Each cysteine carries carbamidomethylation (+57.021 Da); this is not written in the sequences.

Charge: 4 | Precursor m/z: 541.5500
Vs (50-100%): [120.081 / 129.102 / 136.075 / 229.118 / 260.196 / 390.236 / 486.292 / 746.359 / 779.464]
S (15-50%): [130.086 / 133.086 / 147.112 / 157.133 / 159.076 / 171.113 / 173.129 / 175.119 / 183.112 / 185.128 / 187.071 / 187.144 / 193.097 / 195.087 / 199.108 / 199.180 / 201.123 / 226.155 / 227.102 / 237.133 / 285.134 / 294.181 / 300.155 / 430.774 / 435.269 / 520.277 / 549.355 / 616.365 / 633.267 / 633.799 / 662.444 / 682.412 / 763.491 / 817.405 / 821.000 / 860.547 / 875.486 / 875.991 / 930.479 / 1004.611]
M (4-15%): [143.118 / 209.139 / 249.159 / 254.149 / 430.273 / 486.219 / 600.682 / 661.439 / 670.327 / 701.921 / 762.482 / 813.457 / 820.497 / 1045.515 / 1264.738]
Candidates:
- LDALSN(deam)FHFIPKPPVPEIK [0.85]
- LDALSNFHFIPKPPVPEIK picked at isotope +1 [0.15]
Molecular formula: C104H159N23O27
Calculated monoisotopic mass: 2162.1776 Da
Error: -3.1 ppm
Bonds covered: 8 of 18
Neutral mass: 2162.171 Da
Order not fixed by the main ion series: L1-D2, L4-I10, P11-K12, P14-V15, P16-E17
Peak assignments (best match): 120.081 [imm. F]; 129.102 [y1-H2O]; 130.086 [y1-NH3]; 147.112 [y1]; 201.123 [a2]; 229.118 [b2]; 260.196 [y2]; 294.181 [int PPV]; 300.155 [b3]; 390.236 [y7(2+)]; 486.292 [y4]; 520.277 [int PPVPE]; 682.412 [y6]; 779.464 [y7]; 1004.611 [y9]

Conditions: Species of origin: Homo sapiens. Sample details: run type: fraction series; strain: HEK293; material: cells; dose: 250 µg peptide; fraction: 06. enzyme=trypsin. The experiment used HCD for fragmentation.